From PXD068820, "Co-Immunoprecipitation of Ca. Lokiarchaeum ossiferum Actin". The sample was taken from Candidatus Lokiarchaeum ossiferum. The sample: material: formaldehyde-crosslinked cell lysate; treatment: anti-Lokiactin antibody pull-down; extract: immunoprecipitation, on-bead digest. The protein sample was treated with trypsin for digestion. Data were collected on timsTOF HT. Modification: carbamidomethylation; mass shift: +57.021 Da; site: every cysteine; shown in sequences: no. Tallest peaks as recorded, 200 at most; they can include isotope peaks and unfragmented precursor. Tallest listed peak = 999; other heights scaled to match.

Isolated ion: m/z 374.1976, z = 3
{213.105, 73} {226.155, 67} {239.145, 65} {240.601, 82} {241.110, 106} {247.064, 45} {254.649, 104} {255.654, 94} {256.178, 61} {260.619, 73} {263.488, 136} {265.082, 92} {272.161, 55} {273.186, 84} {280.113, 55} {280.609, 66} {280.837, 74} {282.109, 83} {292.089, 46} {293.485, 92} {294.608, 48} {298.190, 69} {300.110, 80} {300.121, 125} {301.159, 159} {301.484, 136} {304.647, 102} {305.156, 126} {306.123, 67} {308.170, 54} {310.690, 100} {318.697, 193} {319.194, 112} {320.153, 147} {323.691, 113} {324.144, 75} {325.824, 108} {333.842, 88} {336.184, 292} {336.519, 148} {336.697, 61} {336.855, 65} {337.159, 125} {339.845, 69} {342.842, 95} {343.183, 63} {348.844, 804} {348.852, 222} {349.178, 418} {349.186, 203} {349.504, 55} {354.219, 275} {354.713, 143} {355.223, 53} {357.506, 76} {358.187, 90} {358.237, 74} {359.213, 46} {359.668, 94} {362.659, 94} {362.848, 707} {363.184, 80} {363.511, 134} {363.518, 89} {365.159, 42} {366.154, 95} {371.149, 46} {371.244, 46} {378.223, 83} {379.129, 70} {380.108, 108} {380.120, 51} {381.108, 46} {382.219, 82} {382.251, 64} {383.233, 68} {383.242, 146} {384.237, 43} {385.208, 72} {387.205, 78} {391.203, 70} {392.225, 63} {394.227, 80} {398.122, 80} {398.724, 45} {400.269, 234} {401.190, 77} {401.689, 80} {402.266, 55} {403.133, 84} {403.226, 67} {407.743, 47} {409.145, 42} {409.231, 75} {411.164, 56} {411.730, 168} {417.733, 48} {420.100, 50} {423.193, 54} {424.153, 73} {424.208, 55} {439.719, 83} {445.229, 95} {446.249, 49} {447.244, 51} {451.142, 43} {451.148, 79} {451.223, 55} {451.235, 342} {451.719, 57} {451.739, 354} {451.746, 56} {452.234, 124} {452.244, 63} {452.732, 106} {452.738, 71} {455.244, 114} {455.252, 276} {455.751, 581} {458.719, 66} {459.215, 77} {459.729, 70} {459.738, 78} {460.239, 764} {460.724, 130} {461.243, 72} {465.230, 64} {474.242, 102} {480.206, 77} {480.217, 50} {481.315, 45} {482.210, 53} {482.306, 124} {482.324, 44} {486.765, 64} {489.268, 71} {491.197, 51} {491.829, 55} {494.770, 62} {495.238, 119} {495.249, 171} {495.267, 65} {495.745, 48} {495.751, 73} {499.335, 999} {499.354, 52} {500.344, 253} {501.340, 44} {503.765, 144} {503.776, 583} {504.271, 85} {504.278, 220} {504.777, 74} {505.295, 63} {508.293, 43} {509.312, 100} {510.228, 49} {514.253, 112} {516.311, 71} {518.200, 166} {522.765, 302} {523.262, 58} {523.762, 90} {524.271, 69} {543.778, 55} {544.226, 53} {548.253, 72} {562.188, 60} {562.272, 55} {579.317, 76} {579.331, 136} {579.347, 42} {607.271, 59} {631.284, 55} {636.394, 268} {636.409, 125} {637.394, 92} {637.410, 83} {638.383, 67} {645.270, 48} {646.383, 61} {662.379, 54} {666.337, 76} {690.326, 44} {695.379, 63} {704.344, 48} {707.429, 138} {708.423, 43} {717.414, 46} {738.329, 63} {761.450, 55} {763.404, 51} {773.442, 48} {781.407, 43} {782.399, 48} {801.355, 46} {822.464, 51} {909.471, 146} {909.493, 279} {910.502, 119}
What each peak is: 499.34 is y4, 503.78 is y9^2+, 336.18 is y9^3+, 909.49 is y8, 455.25 is y8^2+, 354.22 is y6^2+, 636.39 is y5, 400.27 is y3, 504.28 is y9^2+ isotope, 318.70 is y5^2+, 411.73 is y7^2+, 336.52 is y9^3+ isotope, 383.24 is y3-NH3, 707.43 is y6, 300.12 is int. PSD, 482.31 is y4-NH3, 910.50 is y8 isotope, 637.39 is y5 isotope, 282.11 is b3-NH3, 504.78 is y9^2+ 2nd isotope, 403.23 is y7-NH3^2+, 226.16 is y2-H2O, 336.86 is y9^3+ 2nd isotope, 495.27 is y9-NH3^2+, 494.77 is y9-H2O^2+, 411.16 is int. SDAH, 308.17 is int. AHV, 822.46 is y7, 446.25 is y8-H2O^2+
Best match: NPSDAHVRPK, high, 99%
Formula: C47H77N17O15
Monoisotopic mass: 1119.5785 Da
Error: -6.7 ppm
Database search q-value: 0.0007
From protein: JAB domain-containing protein (NEF87_000056, A0ABY6HMH6)
Location: 56-65
Measured neutral mass: 1119.571 Da